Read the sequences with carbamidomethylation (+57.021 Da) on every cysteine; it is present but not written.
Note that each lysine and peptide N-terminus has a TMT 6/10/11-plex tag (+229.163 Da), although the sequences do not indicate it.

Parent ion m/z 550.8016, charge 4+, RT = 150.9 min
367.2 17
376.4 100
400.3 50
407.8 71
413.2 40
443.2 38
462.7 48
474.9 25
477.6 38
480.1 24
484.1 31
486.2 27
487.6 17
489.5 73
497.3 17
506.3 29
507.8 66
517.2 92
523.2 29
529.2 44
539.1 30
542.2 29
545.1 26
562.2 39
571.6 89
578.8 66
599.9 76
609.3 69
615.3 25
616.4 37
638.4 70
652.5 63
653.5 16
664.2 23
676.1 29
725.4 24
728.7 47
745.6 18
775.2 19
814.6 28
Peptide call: VASEEEEVPLVVYLK, carrying a calcium ion in place of two protons (+37.947 Da) at an undetermined site (good)
Protein match: Synaptopodin (Synpo, Q8CC35); Position in protein: 256-270; Species: Mus musculus; Observed mass: 2199.177 Da
Peak assignments:
  376.4 y1
  489.5 y2
  652.5 y3
  664.2 y9++
  728.7 y10++
  400.3 b2
  616.4 b4
  745.6 b5
  676.1 b10++
  725.4 b11++
  775.2 b12++
  653.5 y3 M+1

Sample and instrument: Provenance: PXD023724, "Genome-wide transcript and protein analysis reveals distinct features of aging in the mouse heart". Sampled organism(s): Mus musculus. Recorded for this sample: strain: Diversity Outbred; material: heart; mixed in run: 10 mice of ages 6, 12 and 18 months, both sexes. The digesting enzyme was trypsin. The peptide ions were fragmented by CID; the mass spectrometer was Orbitrap Fusion. Fragments were measured at unit resolution, so match them within 0.5 m/z.